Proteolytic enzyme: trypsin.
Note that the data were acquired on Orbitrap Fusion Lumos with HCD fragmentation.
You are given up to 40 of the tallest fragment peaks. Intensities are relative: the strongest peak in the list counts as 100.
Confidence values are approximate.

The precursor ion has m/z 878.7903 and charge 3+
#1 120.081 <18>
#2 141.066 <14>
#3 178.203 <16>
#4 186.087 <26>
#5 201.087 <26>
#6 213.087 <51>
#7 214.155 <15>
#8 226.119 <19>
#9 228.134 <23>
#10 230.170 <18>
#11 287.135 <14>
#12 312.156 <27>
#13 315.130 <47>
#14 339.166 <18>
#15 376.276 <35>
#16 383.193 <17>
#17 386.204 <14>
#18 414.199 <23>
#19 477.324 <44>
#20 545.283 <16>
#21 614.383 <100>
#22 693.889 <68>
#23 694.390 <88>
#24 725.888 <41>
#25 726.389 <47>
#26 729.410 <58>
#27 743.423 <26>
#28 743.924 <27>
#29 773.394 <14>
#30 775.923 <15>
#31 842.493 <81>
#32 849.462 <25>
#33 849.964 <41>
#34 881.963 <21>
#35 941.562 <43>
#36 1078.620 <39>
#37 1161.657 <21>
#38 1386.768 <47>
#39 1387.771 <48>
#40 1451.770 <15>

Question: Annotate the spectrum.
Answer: y1+ +K[TMT6plex] = 376.276, y2+ +T = 477.324, y3+ +H = 614.383, y4+ +D = 729.410, y5+ +I = 842.493, y6+ +V = 941.562, y7+ +H = 1078.620, y10++ +PQM[Oxidation] = 725.888, b3+ +GGA = 186.087, b4+ +E = 315.130, b5+ +V = 414.199, y8-CH4SO+ = 1161.657, y10-CH4SO+ = 1386.768, y10-CH4SO++ = 693.889, a4+ = 287.135, a5+ = 386.204, internal-AE = 201.087, internal-PD = 213.087, internal-PQ = 226.119, internal-VQ = 228.134, internal-PDV = 312.156, internal-APDV = 383.193, F immonium = 120.081, intact tag = 230.170, y10-CH4SO++ isotope = 694.390, y10++ isotope = 726.389, y10-CH4SO+ isotope = 1387.771

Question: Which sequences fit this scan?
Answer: GGAEVQIFAPDVPQM[Oxidation]HVIDHTK[TMT6plex]
How sure: 95%

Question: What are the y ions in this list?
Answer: y1, y2, y3, y4, y5, y6, y7 and y10.

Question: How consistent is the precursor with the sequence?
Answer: The calculated m/z is 878.7898, so the error is +0.6 ppm.